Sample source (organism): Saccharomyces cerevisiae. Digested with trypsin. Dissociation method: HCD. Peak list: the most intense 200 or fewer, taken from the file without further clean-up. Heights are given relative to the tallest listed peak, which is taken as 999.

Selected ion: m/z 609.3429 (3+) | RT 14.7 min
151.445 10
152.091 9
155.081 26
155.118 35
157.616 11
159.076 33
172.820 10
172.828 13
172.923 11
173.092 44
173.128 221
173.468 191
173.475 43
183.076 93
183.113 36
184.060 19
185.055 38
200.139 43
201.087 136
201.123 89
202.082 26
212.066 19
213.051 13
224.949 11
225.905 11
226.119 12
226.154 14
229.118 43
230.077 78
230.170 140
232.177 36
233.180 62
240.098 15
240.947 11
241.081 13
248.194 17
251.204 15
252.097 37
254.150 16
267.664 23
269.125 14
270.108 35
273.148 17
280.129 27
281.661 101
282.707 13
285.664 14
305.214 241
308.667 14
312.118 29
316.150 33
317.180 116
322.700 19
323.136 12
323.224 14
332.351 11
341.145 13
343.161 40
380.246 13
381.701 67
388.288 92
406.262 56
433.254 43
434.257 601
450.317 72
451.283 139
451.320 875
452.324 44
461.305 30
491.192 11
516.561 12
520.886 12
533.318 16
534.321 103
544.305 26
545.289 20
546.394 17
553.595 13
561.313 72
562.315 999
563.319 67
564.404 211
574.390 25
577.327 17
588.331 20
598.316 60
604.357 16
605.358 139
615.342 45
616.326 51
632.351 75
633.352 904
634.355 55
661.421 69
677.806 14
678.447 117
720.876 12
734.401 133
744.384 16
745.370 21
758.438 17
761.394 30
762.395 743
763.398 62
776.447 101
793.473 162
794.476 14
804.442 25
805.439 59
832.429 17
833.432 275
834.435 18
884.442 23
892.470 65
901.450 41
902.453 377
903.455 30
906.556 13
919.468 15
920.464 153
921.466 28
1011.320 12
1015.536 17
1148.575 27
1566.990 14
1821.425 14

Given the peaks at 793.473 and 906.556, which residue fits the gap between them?
Gap 113.083: leucine or isoleucine (L/I), residue mass 113.084.

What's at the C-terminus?
The residue is lysine (K).

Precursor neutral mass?
Using (m/z − 1.00728) × 3, the mass is 1825.007 Da.

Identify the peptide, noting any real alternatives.
(itraq8)-EQAEASIDNLK(itraq8)
Match probability: 99%

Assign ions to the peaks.
562.32	b2
633.35	b3
451.32	y1
762.40	b4
434.26	b1
902.45	b6-H2O
833.43	b5
305.21	tag ion
173.13	int SI-CO
564.40	y2
793.47	y4
920.46	b6
605.36	a3
201.09	int AE
734.40	a4
678.45	y3
534.32	a2
776.45	y4-NH3
183.08	int AE-H2O
201.12	int SI
230.08	int DN
661.42	y3-NH3
563.32	b2 iso1
892.47	a6
763.40	b4 iso1
805.44	a5
406.26	a1
634.36	b3 iso1
616.33	b3-NH3
615.34	b3-H2O
452.32	y1 iso1
173.09	int AE-CO
229.12	int ID
343.16	int IDN
183.11	int SI-H2O
316.15	int SID
159.08	int AS
903.46	b6-H2O iso1
921.47	b6 iso1
1148.58	b8
544.31	b2-H2O
202.08	int DN-CO
745.37	b4-NH3
545.29	b2-NH3
588.33	y8-H2O^2
834.44	b5 iso1
1015.54	b7-H2O
546.39	y2-H2O
744.38	b4-H2O
794.48	y4 iso1
282.71	y2^2
906.56	y5

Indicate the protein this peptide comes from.
Protein ZEO1 (ZEO1, Q08245), residues 35 to 45.

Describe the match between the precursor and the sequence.
Compared with the calculated m/z (609.3420), the error amounts to +1.4 ppm.

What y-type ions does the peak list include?
y1, y2, y3, y4 and y5.

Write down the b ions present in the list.
b1, b2, b3, b4, b5, b6 and b8.